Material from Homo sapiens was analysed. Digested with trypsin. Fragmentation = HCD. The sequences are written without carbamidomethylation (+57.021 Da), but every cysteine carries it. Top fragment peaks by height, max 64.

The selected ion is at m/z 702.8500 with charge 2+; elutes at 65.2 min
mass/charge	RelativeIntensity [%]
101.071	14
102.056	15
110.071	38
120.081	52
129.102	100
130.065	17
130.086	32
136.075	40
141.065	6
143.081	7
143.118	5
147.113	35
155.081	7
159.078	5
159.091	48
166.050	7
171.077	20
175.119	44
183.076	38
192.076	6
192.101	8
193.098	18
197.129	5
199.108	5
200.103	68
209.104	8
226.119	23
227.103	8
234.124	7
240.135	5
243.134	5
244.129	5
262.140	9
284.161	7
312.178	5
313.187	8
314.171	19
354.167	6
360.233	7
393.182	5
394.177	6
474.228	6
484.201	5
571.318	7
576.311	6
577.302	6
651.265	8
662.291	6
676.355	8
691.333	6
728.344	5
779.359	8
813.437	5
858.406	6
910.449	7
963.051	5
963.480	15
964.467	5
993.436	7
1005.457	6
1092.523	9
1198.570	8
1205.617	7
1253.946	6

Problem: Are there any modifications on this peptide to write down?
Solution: No, there is none to report.

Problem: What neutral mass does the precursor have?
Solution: 1403.685 Da, calculated as (m/z − 1.00728) × 2.

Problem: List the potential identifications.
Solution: AQLEALKEEMDK
Confidence: 90%
Competing matches: none close

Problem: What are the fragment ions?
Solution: {"Imm-Q": 101.071, "Imm-E": 102.056, "y1-H2O": 129.102, "y1-NH3": 130.086, "y1": 147.113, "b2-NH3": 183.076, "b2": 200.103, "y2-H2O": 244.129, "y2": 262.140, "b3": 313.187, "int(LEA)": 314.171, "y3": 393.182, "y5": 651.265, "y6": 779.359, "y8": 963.480, "y9": 1092.523, "y10": 1205.617}

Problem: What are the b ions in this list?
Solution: b2 and b3.

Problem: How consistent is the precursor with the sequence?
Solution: Theory gives m/z 702.8556; the error is then -8.0 ppm.

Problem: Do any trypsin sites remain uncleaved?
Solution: 1 altogether: after K7.